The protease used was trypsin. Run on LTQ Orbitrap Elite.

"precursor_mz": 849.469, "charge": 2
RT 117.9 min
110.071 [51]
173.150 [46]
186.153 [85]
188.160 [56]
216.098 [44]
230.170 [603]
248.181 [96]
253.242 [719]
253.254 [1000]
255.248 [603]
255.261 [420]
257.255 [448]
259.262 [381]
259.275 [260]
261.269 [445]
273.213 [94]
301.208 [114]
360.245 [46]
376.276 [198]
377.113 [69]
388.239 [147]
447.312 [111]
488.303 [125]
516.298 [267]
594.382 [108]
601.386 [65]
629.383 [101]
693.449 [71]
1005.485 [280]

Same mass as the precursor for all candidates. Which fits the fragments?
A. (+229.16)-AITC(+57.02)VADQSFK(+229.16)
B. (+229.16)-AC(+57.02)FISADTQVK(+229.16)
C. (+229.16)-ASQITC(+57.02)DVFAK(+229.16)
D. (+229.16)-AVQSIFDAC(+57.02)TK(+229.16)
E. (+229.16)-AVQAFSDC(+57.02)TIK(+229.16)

(+229.16)-ASQITC(+57.02)DVFAK(+229.16) (C). Compare the matched b and y ions: 2 for A, 2 for B, 9 for C, 2 for D and 2 for E.

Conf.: 99%
Annotation:
m/z 376.28: y1 +K(+229.16)
m/z 447.31: y2 +A
m/z 594.38: y3 +F
m/z 693.45: y4 +V
m/z 301.21: b1 +(+229.16)-A
m/z 388.24: b2 +S
m/z 516.30: b3 +Q
m/z 629.38: b4 +I
m/z 1005.49: b7 +TC(+57.02)D
m/z 273.21: a1
m/z 360.25: a2
m/z 488.30: a3
m/z 601.39: a4
m/z 377.11: internal-TC(+57.02)D
m/z 230.17: intact tag